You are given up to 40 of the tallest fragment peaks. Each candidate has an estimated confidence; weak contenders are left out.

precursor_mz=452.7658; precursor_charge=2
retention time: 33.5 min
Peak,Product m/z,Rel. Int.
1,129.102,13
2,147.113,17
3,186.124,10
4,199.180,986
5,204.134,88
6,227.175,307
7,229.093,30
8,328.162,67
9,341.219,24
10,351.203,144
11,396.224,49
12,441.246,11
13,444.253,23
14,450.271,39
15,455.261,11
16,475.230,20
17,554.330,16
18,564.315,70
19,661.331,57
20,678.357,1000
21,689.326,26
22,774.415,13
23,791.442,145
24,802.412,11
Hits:
  LINNVFGK: 99%
Elemental formula: C42H69N11O11; Calculated monoisotopic mass: 903.5178 Da; Precursor mass error: -0.8 ppm; Cleavages seen: 7 of 7; Order taken from the database: none
Ion assignments: y1-H2O+ 129.102; y1+ 147.113; y2-H2O+ 186.124; a2+ 199.180; y2+ 204.134; b2+ 227.175; int. NN 229.093; int. NNV 328.162; b3+ 341.219; y3+ 351.203; y7++ 396.224; int. INNV 441.246; precursor-NH3++ 444.253; y4+ 450.271; b4+ 455.261; int. NNVF 475.230; b5+ 554.330; y5+ 564.315; y6-NH3+ 661.331; y6+ 678.357; y7-NH3+ 774.415; y7+ 791.442

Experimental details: Sample conditions: run type: standard. Ion dissociation was performed by HCD. Sample: chemically synthesised peptides.